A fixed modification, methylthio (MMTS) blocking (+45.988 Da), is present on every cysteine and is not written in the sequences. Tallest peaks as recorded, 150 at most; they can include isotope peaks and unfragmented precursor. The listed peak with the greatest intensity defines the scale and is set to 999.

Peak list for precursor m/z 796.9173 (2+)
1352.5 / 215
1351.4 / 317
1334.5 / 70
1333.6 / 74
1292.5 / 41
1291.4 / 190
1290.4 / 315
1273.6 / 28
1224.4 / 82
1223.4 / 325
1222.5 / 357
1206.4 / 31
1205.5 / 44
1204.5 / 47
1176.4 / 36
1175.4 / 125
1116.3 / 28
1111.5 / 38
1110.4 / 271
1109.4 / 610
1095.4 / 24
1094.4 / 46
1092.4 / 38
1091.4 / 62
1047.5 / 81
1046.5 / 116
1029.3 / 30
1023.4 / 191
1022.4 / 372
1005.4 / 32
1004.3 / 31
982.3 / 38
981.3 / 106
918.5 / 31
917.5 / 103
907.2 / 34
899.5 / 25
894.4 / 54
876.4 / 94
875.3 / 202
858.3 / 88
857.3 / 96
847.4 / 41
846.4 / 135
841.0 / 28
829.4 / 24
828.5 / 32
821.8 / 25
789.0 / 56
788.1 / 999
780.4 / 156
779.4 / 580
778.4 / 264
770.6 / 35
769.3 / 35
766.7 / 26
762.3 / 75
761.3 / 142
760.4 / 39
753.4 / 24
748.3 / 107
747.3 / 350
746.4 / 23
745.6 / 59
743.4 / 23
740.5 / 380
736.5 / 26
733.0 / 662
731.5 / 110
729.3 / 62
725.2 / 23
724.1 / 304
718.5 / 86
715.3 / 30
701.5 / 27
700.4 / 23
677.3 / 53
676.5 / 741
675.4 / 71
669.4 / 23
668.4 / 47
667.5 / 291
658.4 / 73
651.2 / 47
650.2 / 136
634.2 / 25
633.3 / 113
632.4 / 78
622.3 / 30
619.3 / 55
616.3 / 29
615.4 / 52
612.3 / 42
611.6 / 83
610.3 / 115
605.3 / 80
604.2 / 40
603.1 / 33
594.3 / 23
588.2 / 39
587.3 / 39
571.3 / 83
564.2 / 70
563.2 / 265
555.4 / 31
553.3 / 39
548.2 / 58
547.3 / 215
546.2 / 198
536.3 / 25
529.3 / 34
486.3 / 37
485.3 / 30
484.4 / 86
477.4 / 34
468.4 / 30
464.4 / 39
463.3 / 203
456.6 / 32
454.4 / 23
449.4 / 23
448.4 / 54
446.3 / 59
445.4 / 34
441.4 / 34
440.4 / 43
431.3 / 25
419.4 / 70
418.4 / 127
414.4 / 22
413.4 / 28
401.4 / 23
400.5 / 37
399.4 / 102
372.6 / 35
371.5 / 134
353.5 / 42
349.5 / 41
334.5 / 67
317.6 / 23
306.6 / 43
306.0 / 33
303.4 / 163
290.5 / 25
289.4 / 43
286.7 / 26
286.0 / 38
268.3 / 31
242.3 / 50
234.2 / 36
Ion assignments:
ion	m/z
y4	547.3
y6 +AE	747.3
y7 +Q	875.3
y8 +F	1022.4
y9 +S	1109.4
y10 +L	1222.5
y11 +E	1351.4
y12^2 +K	740.5
b4	484.4
b5 +S	571.3
b6 +F	718.5
b7 +Q	846.4
b8 +A	917.5
b9 +E	1046.5
b10 +E	1175.4
b11 +D	1290.4
b12^2 +R	724.1
y6-H2O	729.3
y7-H2O	857.3
y8-NH3	1005.4
y10-H2O	1204.5
y11-H2O	1333.6
b5-H2O	553.3
b6-H2O	700.4
b8-H2O	899.5
b11-NH3	1273.6
y11^2 or y5	676.5
precursor-H2O^2	788.1
b4+i	485.3
y4+i	548.2
y6+i	748.3
b7+i	847.4
y7+i	876.4
b8+i	918.5
y8+i	1023.4
b9+i	1047.5
y9+i	1110.4
b10+i	1176.4
y10+i	1223.4
b11+i	1291.4
y11+i	1352.5
Top candidate: IKELSFQAEEDRK
P(correct): 0.99
Modified residues: none
Calculated monoisotopic mass: 1591.8206 Da
Mass error: -0.3 ppm
Cleavages seen: 12 of 12
Protein: Myosin heavy chain, muscle (BEMITA_LOCUS1370, A0A9P0A0Z4)
Location: 1849-1861

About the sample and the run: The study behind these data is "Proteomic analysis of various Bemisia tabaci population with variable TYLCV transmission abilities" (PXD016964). Source organism: Bemisia tabaci. Sample details: material: whole adult insects; medium: cotton seedlings. The digesting enzyme was trypsin. Spectra from LTQ Orbitrap Velos. Fragments were measured at unit resolution, so match them within 0.5 m/z.